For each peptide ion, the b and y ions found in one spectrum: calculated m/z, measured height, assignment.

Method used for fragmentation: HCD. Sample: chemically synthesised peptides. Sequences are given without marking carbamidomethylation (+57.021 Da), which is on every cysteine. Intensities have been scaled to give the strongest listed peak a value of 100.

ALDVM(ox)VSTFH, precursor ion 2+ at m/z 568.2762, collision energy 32
156.077 / 100% = y1
300.155 / 89% = b3
737.329 / 48% = y6
185.128 / 46% = b2
491.225 / 46% = y4
590.293 / 45% = y5
951.424 / 45% = y8
303.145 / 34% = y2
404.193 / 21% = y3
836.397 / 16% = y7
399.224 / 7% = b4
418.702 / 7% = y7²⁺
546.259 / 5% = b5
369.168 / 4% = y6²⁺
732.360 / 3% = b7

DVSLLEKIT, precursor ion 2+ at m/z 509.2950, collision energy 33
215.103 / 100% = b2
120.066 / 52% = y1
302.135 / 48% = b3
361.245 / 43% = y3
603.371 / 43% = y5
803.487 / 39% = y7
490.287 / 30% = y4
415.219 / 13% = b4
528.303 / 13% = b5
898.524 / 13% = b8
233.150 / 9% = y2
657.345 / 9% = b6
716.455 / 9% = y6

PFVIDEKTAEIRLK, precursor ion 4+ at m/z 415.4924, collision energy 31
658.383 / 100% = y11²⁺
601.841 / 76% = y10²⁺
830.509 / 38% = y7
729.462 / 35% = y6
544.327 / 34% = y9²⁺
415.758 / 32% = y7²⁺
147.113 / 31% = y1
415.226 / 30% = b7²⁺
245.128 / 21% = b2
529.382 / 21% = y4
265.195 / 20% = y4²⁺
479.806 / 17% = y8²⁺
260.197 / 11% = y2
439.258 / 11% = y11³⁺
416.298 / 10% = y3
363.221 / 9% = y9³⁺
521.303 / 9% = y13³⁺
707.917 / 7% = y12²⁺
365.235 / 6% = y6²⁺
958.604 / 6% = y8
572.308 / 4% = b5
1202.674 / 4% = y10
320.206 / 3% = y8³⁺
329.716 / 3% = y5²⁺
472.280 / 3% = y12³⁺

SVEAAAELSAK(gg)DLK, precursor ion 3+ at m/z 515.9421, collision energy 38
775.431 / 100% = y6
888.515 / 49% = y7
187.108 / 48% = b2
688.399 / 44% = y5
617.362 / 38% = y4
147.113 / 34% = y1
260.197 / 33% = y2
1017.557 / 22% = y8
375.224 / 18% = y3
1088.595 / 16% = y9
316.150 / 13% = b3
1159.632 / 10% = y10
458.225 / 9% = b5
387.187 / 8% = b4

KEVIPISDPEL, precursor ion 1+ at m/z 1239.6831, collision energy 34
770.393 / 100% = y7
358.197 / 78% = y3
470.297 / 73% = b4
882.493 / 53% = b8
680.434 / 24% = b6
258.145 / 22% = b2
357.213 / 19% = b3
567.350 / 16% = b5
473.224 / 12% = y4
767.466 / 11% = b7
883.477 / 9% = y8
560.256 / 6% = y5
1108.589 / 3% = b10
673.340 / 2% = y6

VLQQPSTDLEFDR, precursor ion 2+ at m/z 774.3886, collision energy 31
1079.500 / 100% = y9
679.341 / 20% = y5
341.218 / 14% = b3
175.119 / 13% = y1
540.254 / 11% = y9²⁺
982.448 / 11% = y8
213.160 / 10% = b2
794.368 / 7% = y6
1207.559 / 7% = y10
437.214 / 6% = y3
566.257 / 6% = y4
895.416 / 6% = y7
1335.618 / 5% = y11
469.277 / 2% = b4

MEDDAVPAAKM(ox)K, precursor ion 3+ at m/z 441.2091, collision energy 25
661.370 / 100% = y6
331.189 / 79% = y6²⁺
595.790 / 39% = y11²⁺
531.268 / 36% = y10²⁺
562.181 / 29% = b5
261.090 / 19% = b2
564.317 / 10% = y5
493.280 / 7% = y4
473.755 / 5% = y9²⁺
491.144 / 5% = b4
661.250 / 5% = b6
376.117 / 4% = b3
416.241 / 4% = y8²⁺
147.113 / 3% = y1
294.148 / 3% = y2
380.723 / 3% = y7²⁺
422.243 / 3% = y3
760.439 / 3% = y7

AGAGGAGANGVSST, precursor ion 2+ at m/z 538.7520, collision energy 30
120.066 / 100% = y1
207.098 / 78% = y2
385.183 / 46% = b6
314.146 / 42% = b5
684.306 / 32% = b10
257.124 / 27% = b4
129.066 / 22% = b2
200.103 / 21% = b3
294.130 / 20% = y3
783.374 / 19% = b11
513.242 / 18% = b8
870.406 / 11% = b12
442.204 / 10% = b7
564.262 / 9% = y6

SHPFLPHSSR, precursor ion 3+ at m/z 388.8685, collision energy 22
470.754 / 100% = y8²⁺
225.098 / 64% = b2
583.295 / 44% = y5
696.379 / 11% = y6
292.151 / 7% = y5²⁺
349.183 / 7% = y3
348.693 / 6% = y6²⁺
486.242 / 5% = y4
843.447 / 4% = y7
422.227 / 3% = y7²⁺
582.303 / 3% = b5
243.625 / 2% = y4²⁺
679.356 / 1% = b6

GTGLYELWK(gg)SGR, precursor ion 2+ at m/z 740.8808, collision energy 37
1152.580 / 100% = y8
860.474 / 98% = y6
747.390 / 96% = y5
989.516 / 89% = y7
561.310 / 51% = y4
319.172 / 36% = y3
175.119 / 28% = y1
232.140 / 16% = y2
216.098 / 10% = b3
159.076 / 9% = b2
1322.685 / 8% = y10
329.182 / 7% = b4
625.314 / 7% = b10²⁺
712.370 / 6% = y11²⁺

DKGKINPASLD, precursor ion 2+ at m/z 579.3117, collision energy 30
456.251 / 100% = b9²⁺
911.495 / 86% = b9
247.129 / 76% = y2
824.462 / 72% = b8
502.251 / 69% = y5
512.793 / 69% = b10²⁺
914.494 / 62% = y9
656.373 / 59% = b6
412.735 / 41% = b8²⁺
521.798 / 28% = y10²⁺
244.129 / 24% = b2
334.161 / 24% = y3
542.330 / 21% = b5
429.246 / 17% = b4
616.294 / 14% = y6
134.045 / 10% = y1
753.425 / 7% = b7
857.473 / 7% = y8
301.151 / 3% = b3
377.216 / 3% = b7²⁺
1024.579 / 3% = b10

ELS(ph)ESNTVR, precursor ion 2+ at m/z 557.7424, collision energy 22
576.310 / 100% = y5
872.351 / 57% = y7
489.278 / 43% = y4
175.119 / 42% = y1
375.235 / 28% = y3
243.134 / 25% = b2
274.187 / 24% = y2
705.353 / 19% = y6
493.221 / 9% = y8²⁺
436.679 / 7% = y7²⁺
410.132 / 4% = b3
539.175 / 1% = b4

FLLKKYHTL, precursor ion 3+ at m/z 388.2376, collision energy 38
370.208 / 100% = y3
661.367 / 68% = y5
789.462 / 56% = y6
132.102 / 51% = y1
533.272 / 37% = y4
261.160 / 23% = b2
395.235 / 21% = y6²⁺
451.777 / 21% = y7²⁺
233.150 / 18% = y2
902.546 / 11% = y7

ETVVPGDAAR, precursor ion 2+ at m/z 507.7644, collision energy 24
586.294 / 100% = y6
330.166 / 17% = b3
293.651 / 15% = y6²⁺
685.363 / 12% = y7
784.431 / 8% = y8
429.234 / 7% = b4
231.098 / 4% = b2
343.185 / 3% = y7²⁺
317.193 / 2% = y3
489.242 / 2% = y5